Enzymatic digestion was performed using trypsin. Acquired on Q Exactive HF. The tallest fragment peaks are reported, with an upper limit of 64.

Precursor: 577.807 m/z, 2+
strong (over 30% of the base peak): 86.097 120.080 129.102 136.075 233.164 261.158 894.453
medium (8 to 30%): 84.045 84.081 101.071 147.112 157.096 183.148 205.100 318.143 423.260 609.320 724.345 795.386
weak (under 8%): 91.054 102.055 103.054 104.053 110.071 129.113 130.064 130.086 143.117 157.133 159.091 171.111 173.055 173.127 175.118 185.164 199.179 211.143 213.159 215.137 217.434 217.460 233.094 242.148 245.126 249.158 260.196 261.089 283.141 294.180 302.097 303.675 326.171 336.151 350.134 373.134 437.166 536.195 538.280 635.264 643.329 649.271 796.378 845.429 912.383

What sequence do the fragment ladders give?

With m/z 577.807 and charge 2+, the precursor has a neutral mass of 1153.599 Da.

y series | from C-terminus | start H2O + H+ (19.018):
y1 147.112: +128.094 = K
y2 260.196: +113.084 = L/I
y3 423.260: +163.064 = Y
y4 538.280: +115.020 = D
y5 609.320: +71.040 = A
y6 724.345: +115.025 = D
y7 795.386: +71.041 = A
y8 894.453: +99.067 = V
Interval from the last y ion to the full peptide (MH+): 260.15 = tentatively F + L/I, order unknown

Sequence with mass gaps: [260.15 Da]VADADYLK. I and L are not distinguished.

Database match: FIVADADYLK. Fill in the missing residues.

Gap 260.15 -> FI (260.152)
Peptide mass: 1153.602 Da (calculated).

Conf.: almost certain, 99%
Labelled peaks:
Imm-K-NH3: 84.081
Imm-L/I: 86.097
Imm-F: 120.080
y_1-H2O: 129.102
y_1-NH3: 130.086
Imm-Y: 136.075
VA-CO internal: 143.117
y_1: 147.112
VA internal: 171.111
IV-CO internal: 185.164
IV internal: 213.159
a_2: 233.164
y_2: 260.196
b_2: 261.158
DAD internal: 302.097
ADY internal: 350.134
ADAD internal: 373.134
y_3: 423.260
y_4: 538.280
y_5: 609.320
y_6: 724.345
y_7: 795.386
y_8: 894.453